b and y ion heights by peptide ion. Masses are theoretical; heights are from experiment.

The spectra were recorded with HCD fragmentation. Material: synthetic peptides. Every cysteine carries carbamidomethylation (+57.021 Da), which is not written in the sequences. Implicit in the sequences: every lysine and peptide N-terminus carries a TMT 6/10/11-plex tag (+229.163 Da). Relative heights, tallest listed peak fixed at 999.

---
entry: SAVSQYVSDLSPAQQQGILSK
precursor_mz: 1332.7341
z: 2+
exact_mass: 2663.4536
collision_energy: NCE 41
peak_mz: [317.202,376.276,388.239,463.308,487.308,574.340,576.392,689.476,693.401,702.398,746.497,865.462,874.556,964.530,1002.615,1051.562,1130.673,1166.589,1279.673,1298.763,1366.705]
intensity: [519,579,999,470,739,450,420,90,20,669,280,460,100,180,70,50,30,240,50,60,30]
ion: ["b1","y1","b2","y2","b3","b4","y3","y4","y11++","b5","y5","b6","y6","b7","y7","b8","y8","b9","b10","y10","b11"]

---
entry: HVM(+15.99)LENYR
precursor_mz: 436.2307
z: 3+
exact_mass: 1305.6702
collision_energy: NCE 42
peak_mz: [175.119,184.118,233.652,307.170,338.182,367.229,452.225,466.298,581.268,613.333,694.352]
intensity: [180,120,70,80,70,999,150,250,140,30,90]
ion: ["y1","b1++","b2++","b3++","y2","b1","y3","b2","y4","b3","y5"]